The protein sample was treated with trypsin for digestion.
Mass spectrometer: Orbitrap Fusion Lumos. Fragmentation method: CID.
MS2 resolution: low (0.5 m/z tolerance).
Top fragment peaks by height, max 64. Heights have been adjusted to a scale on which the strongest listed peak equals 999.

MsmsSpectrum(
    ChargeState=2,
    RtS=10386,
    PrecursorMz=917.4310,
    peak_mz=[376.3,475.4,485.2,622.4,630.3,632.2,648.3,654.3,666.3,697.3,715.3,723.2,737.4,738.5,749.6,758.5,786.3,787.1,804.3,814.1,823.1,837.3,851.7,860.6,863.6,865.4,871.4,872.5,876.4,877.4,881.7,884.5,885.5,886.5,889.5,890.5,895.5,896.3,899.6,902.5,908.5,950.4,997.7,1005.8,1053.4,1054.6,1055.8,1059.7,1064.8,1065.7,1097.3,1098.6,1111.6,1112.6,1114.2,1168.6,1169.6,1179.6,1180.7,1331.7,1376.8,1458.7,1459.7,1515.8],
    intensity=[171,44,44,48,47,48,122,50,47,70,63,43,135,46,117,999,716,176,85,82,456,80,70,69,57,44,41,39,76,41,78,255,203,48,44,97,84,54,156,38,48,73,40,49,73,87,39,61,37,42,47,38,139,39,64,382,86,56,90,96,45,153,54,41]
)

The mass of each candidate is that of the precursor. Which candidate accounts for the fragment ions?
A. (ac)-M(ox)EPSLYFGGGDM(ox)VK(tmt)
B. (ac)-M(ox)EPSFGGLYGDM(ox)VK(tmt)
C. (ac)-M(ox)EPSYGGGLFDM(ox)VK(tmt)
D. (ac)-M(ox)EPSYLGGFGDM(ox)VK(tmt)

C, i.e. (ac)-M(ox)EPSYGGGLFDM(ox)VK(tmt). b and y ions matched: 14 for A, 12 for B, 19 for C and 13 for D.

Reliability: confident
Identified fragments:
- 376.3: y1
- 475.4: y2
- 622.4: y3
- 737.4: y4
- 884.5: y5
- 997.7: y6
- 1054.6: y7
- 1111.6: y8
- 1168.6: y9
- 1331.7: y10
- 1515.8: y12
- 758.5: y12^2+
- 823.1: y13^2+
- 666.3: b5
- 723.2: b6
- 837.3: b8
- 950.4: b9
- 1097.3: b10
- 1458.7: b13
- 749.6: y12-H2O^2+
- 814.1: y13-H2O^2+
- 485.2: b4-H2O
- 648.3: b5-H2O
- 908.5: precursor-H2O^2+
- 738.5: y4 M+1
- 1055.8: y7 M+1
- 1112.6: y8 M+1
- 1169.6: y9 M+1
- 1459.7: b13 M+1